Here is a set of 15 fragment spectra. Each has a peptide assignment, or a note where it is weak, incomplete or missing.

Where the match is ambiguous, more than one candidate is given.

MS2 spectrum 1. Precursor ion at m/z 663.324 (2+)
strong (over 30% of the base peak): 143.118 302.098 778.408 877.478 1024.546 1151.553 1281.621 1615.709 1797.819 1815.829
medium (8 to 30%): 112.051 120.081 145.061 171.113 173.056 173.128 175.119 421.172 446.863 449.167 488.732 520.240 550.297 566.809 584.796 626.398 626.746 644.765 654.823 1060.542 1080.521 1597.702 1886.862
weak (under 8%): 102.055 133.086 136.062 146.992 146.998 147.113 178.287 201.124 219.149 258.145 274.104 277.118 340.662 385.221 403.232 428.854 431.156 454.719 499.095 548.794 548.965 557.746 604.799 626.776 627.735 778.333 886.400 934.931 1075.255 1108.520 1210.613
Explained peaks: 102.055: immonium E; 120.081: immonium F; 145.061: a2; 147.113: y1; 173.056: b2; 258.145: y2-17; 274.104: a3; 302.098: b3; 385.221: y3-18; 403.232: y3; 421.172: a4; 431.156: b4-18; 449.167: b4; 550.297: y4; 778.408: y6; 877.478: y7; 1024.546: y8; 1210.613: y10
Peptide call: N[Deamidated]GEFVDLFQQK, 99%
Chemical formula: C60H88N14O20; Explained intensity: 38%; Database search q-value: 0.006

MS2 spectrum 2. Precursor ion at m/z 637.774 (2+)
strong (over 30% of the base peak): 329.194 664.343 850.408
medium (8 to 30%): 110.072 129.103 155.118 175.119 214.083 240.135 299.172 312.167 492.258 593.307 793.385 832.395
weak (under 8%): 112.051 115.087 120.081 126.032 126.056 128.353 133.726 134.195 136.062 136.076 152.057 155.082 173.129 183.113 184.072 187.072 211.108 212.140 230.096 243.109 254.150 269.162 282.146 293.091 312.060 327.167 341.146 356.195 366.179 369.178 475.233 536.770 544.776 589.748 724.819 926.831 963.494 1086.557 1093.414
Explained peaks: 136.076: immonium Y; 155.082: internal PG; 175.119: y1; 187.072: internal GE; 214.083: b3-98; 312.060: b3; 312.167: y3-17; 327.167: b4-98; 329.194: y3; 475.233: y4-17; 492.258: y4; 593.307: y5; 664.343: y6; 793.385: y7; 832.395: y8-18; 850.408: y8; 963.494: y9
Peptide call: SGS[Phospho]IGEATYPGR, 90%; alternatively S[Phospho]GSIGEATYPGR, 10%
The site of the modification is ambiguous.
Chemical formula: C50H80N15O22P; Explained intensity: 68%

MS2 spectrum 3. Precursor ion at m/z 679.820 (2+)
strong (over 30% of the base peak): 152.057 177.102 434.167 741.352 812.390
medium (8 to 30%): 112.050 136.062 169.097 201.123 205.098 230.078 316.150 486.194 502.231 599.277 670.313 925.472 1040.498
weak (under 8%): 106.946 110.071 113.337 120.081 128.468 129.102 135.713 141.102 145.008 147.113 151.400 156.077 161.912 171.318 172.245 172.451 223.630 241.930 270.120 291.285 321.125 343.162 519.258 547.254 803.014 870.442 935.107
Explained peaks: 110.071: immonium H; 120.081: immonium F; 156.077: y1; 177.102: a2; 205.098: b2; 230.078: internal ND; 270.120: y2; 343.162: internal NDI; 434.167: b4; 486.194: y4; 519.258: a5; 547.254: b5; 599.277: y5; 670.313: y6; 741.352: y7; 812.390: y8; 925.472: y9; 1040.498: y10
Peptide call: GFNDIAAALESNH, 99%
Chemical formula: C58H87N17O21; Explained intensity: 61%

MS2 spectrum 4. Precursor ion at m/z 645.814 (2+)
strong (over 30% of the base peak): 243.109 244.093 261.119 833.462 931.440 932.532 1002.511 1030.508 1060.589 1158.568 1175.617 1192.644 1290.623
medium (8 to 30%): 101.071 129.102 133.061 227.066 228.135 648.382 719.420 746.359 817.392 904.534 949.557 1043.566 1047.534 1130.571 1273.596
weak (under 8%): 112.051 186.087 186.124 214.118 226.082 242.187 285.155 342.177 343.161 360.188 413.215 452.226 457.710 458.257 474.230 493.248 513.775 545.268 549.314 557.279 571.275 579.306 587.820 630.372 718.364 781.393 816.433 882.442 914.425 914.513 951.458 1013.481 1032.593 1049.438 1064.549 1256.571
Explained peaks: 101.071: immonium Q; 133.061: y1; 186.087: internal AN; 186.124: internal NV-28; 214.118: internal NV; 228.135: internal VQ; 242.187: b2; 243.109: y2-18; 244.093: y2-17; 261.119: y2; 285.155: internal VAN; 342.177: y3-18; 343.161: y3-17; 360.188: y3; 413.215: internal ANVQ; 457.710: b8-17(2+); 474.230: y4; 545.268: y5; 549.314: b5-98; 571.275: b10-17(2+); 648.382: b6-98; 718.364: a6; 719.420: b7-98; 746.359: b6; 781.393: y7; 817.392: b7; 833.462: b8-98; 882.442: y8; 931.440: b8; 932.532: b9-98; 951.458: y9-98; 1002.511: a9; 1013.481: b9-17; 1030.508: b9; 1049.438: y9; 1060.589: b10-98; 1064.549: y10-98; 1130.571: a10; 1158.568: b10; 1290.623: p
Peptide call: KIS[Phospho]THVANVQN, 90%; alternatively KIST[Phospho]HVANVQN, 5%
The site of the modification is ambiguous.
Chemical formula: C51H88N17O20P; Explained intensity: 76%; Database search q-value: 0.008

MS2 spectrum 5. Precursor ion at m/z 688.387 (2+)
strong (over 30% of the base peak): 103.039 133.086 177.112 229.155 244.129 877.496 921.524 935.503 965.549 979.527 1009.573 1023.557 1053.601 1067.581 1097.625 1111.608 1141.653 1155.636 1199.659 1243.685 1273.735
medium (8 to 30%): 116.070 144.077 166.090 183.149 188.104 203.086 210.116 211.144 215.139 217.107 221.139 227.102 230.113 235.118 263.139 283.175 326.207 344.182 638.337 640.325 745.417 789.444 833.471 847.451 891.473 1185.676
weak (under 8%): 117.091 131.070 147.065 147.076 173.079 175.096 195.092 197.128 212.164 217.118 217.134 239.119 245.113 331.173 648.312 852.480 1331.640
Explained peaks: 188.104: a3
Peptide call: SAGTKVNLISMVR, 35%

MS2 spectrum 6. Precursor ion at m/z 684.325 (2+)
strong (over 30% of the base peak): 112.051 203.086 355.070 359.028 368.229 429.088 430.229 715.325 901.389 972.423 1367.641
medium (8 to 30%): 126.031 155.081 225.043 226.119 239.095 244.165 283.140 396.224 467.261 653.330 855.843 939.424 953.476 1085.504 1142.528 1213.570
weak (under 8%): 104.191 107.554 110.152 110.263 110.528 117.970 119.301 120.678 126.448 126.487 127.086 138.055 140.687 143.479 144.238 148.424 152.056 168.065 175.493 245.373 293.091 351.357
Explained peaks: 127.086: a2; 155.081: b2; 226.119: b3; 283.140: b4; 368.229: a5; 396.224: b5; 430.229: y4; 467.261: b6; 653.330: b8; 715.325: y7; 901.389: y9; 972.423: y10; 1085.504: y11; 1142.528: y12; 1213.570: y13; 1367.641: p
Peptide call: GPAGLAGEP[Oxidation]GDP[Oxidation]GP[Oxidation]K, 70%

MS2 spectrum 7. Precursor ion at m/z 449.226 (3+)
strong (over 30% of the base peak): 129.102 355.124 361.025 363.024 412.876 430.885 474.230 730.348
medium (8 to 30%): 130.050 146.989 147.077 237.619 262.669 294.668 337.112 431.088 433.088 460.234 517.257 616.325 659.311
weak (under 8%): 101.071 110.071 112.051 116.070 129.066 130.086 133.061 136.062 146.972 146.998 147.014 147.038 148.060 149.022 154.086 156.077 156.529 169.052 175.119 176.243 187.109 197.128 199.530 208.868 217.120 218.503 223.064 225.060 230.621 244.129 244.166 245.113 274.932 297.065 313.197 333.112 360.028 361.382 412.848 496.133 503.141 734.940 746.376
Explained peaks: 101.071: immonium Q; 175.119: y1; 230.621: b4(2+); 237.619: y4(2+); 313.197: b3; 460.234: b4; 474.230: y4; 517.257: b5; 616.325: b6; 659.311: y6; 730.348: y7
Peptide call: RGVM[Oxidation]GVAGQP[Oxidation]GER, 70%

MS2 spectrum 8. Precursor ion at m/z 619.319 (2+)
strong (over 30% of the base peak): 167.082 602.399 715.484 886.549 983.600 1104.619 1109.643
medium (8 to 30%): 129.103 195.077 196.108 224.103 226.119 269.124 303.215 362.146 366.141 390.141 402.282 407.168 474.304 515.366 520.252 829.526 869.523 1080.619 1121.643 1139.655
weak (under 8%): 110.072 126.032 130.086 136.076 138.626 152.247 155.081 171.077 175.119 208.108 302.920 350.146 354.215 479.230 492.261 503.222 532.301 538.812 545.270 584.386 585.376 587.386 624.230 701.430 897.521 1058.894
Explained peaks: 129.103: y1-18; 130.086: y1-17; 155.081: internal PG; 269.124: internal PGN; 303.215: y2; 402.282: y3; 515.366: y4; 584.386: y5-18; 585.376: y5-17; 602.399: y5; 715.484: y6; 829.526: y7; 869.523: y8-17; 886.549: y8; 983.600: y9
Peptide call: SS[Phospho]PGNISIVRK, 80%; alternatively S[Phospho]SPGNISIVRK, 15%
The site of the modification is ambiguous.

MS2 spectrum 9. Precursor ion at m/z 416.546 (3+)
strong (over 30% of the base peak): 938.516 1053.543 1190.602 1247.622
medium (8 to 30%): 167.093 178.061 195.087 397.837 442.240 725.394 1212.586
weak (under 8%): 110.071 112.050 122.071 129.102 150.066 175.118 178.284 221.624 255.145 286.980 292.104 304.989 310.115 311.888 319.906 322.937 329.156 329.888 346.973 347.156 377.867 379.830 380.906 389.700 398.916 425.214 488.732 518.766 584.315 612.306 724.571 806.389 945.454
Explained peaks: 110.071: immonium H; 167.093: a2; 175.118: y1; 195.087: b2; 221.624: y4(2+); 255.145: y2-17; 292.104: b3-18; 310.115: b3; 329.156: internal DGR; 347.156: b7(2+); 425.214: y4-17; 442.240: y4; 488.732: b10(2+); 518.766: y10-17(2+); 725.394: y7; 806.389: b8; 938.516: y9; 1053.543: y10; 1190.602: y11; 1247.622: p
Peptide call: GHDGRP[Oxidation]GIP[Oxidation]GPR, 75%

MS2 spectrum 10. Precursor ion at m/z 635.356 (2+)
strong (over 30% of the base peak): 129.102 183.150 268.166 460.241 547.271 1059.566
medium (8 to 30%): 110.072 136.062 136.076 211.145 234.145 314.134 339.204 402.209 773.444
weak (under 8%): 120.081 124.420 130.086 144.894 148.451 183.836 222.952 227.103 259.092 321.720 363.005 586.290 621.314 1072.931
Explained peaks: 129.102: y1-18; 130.086: y1-17; 183.150: a2; 211.145: b2; 227.103: internal PE; 234.145: y2; 268.166: b3; 314.134: internal SPE; 339.204: b4; 460.241: y4; 547.271: y5; 773.444: y7; 1059.566: y11
Peptide call: PLGASALLSPESK, 99%
Chemical formula: C56H96N14O19; Explained intensity: 79%

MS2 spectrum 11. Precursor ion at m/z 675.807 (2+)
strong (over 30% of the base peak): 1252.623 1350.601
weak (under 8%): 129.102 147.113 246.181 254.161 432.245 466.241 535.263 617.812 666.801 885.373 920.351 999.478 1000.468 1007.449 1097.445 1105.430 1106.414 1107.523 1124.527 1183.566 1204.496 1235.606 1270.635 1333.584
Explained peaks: 129.102: y1-18; 147.113: y1; 246.181: y2; 254.161: b2; 432.245: y4; 466.241: b4; 535.263: b5-98; 666.801: p-18(2+); 885.373: y8; 999.478: y10-98; 1007.449: b10-98; 1097.445: y10; 1105.430: b10; 1204.496: b11; 1350.601: p
Peptide call: PRPDS[Phospho]ATNGEVK, 80%; alternatively PRPDSAT[Phospho]NGEVK, 15%
The site of the modification is ambiguous.

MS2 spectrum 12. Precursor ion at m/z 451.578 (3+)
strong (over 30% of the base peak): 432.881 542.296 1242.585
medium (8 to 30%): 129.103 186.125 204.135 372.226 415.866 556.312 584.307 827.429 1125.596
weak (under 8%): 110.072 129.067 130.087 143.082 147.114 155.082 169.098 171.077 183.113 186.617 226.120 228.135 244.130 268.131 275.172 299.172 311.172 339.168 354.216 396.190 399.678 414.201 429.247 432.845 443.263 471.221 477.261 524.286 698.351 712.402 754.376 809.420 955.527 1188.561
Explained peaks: 129.067: b2; 129.103: y1-18; 130.087: y1-17; 147.114: y1; 186.125: y2-18; 186.617: y4(2+); 204.135: y2; 226.120: internal GPA; 228.135: b3; 268.131: internal P[Oxidation]GP; 275.172: y3; 299.172: internal P[Oxidation]GK; 339.168: internal P[Oxidation]GPA; 354.216: y4-18; 372.226: y4; 396.190: internal P[Oxidation]GPAG; 414.201: internal P[Oxidation]GKD; 429.247: y5; 471.221: internal P[Oxidation]GKDG; 542.296: y6; 584.307: internal P[Oxidation]GKDGL; 698.351: b8; 712.402: y8; 809.420: y9-18; 827.429: y9; 955.527: y10; 1125.596: y12
Peptide call: AGVP[Oxidation]GKDGLP[Oxidation]GPAGK, 70%

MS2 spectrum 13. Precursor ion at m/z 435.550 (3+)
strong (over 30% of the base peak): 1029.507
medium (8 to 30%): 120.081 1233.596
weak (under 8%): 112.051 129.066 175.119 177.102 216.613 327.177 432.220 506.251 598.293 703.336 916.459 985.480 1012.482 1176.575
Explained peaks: 120.081: immonium F; 129.066: b2; 175.119: y1; 216.613: y4(2+); 327.177: internal P[Oxidation]GR; 432.220: y4; 506.251: y10-18(2+); 598.293: internal P[Oxidation]GRP[Oxidation]GT; 703.336: y7; 916.459: y9; 1012.482: y10-17; 1029.507: y10; 1176.575: y11; 1233.596: y12
Peptide call: AGFP[Oxidation]GRP[Oxidation]GTP[Oxidation]GSR, 75%

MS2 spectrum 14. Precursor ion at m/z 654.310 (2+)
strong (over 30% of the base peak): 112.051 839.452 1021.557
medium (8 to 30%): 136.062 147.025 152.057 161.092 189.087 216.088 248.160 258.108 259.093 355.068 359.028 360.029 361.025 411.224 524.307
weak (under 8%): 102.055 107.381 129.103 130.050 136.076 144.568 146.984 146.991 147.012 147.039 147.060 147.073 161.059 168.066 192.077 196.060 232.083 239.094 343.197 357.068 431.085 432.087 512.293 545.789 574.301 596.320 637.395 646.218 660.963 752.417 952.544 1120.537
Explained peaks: 129.103: y1-18; 136.076: immonium Y; 161.092: a2; 189.087: b2; 248.160: y2; 258.108: b3-98; 411.224: y3; 524.307: y4; 637.395: y5; 752.417: y6; 839.452: y7; 952.544: y8; 1021.557: y9-98
Peptide call: TSS[Phospho]LSDILYTK, 98%
Chemical formula: C54H91N12O23P; Explained intensity: 44%; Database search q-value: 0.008

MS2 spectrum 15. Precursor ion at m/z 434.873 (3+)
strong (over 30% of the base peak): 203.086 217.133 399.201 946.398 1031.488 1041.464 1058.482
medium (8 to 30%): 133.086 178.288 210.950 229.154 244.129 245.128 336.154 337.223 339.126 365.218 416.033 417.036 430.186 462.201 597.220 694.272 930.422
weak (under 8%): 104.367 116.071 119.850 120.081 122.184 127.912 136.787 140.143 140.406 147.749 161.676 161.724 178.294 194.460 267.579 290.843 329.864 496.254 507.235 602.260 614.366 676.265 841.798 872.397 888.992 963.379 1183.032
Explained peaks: nothing assigned
Peptide call: not identified

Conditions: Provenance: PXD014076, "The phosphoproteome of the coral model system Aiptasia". Species: Exaiptasia diaphana. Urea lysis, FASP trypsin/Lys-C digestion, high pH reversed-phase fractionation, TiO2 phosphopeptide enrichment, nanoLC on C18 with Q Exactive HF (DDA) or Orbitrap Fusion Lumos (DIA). Cleavage enzyme: trypsin. The peak lists were processed by MaxQuant, which moves fragments of known charge to their 1+ m/z.